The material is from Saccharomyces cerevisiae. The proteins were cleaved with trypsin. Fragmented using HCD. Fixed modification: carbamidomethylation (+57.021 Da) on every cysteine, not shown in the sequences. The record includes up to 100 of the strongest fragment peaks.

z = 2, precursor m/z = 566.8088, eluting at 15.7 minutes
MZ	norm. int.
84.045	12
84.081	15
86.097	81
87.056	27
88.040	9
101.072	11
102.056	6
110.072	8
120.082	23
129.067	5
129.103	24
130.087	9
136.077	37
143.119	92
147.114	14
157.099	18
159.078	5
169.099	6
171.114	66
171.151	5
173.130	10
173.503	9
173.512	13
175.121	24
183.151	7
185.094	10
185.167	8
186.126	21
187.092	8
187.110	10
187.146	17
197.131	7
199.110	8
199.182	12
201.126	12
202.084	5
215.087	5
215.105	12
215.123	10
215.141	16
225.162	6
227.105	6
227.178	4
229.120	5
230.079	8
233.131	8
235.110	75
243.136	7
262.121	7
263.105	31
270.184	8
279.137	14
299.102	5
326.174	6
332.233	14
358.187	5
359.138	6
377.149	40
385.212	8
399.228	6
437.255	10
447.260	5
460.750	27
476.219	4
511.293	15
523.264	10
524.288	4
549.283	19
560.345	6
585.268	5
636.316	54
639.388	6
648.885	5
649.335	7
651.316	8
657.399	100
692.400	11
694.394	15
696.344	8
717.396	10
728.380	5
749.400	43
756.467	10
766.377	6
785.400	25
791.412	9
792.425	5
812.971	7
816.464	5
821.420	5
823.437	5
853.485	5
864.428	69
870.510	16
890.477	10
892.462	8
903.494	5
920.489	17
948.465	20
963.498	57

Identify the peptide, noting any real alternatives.
* DFNVPLDGKK	high, 99%

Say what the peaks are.
y6 at 657.399, L/I immonium at 86.097, a2 at 235.110, b3 at 377.149, b2 at 263.105, N immonium at 87.056, y1-H2O at 129.103, F immonium at 120.082, y8 at 870.510, int(PLDGK) at 511.293, K-NH3 immonium at 84.081, y3 at 332.233, y1 at 147.114, y7 at 756.467, a1 at 88.040, y1-NH3 at 130.087, b3-H2O at 359.138, int(PLD) at 326.174, y6-H2O at 639.388, y5 at 560.345, y8-NH3 at 853.485, y4 at 447.260, b4 at 476.219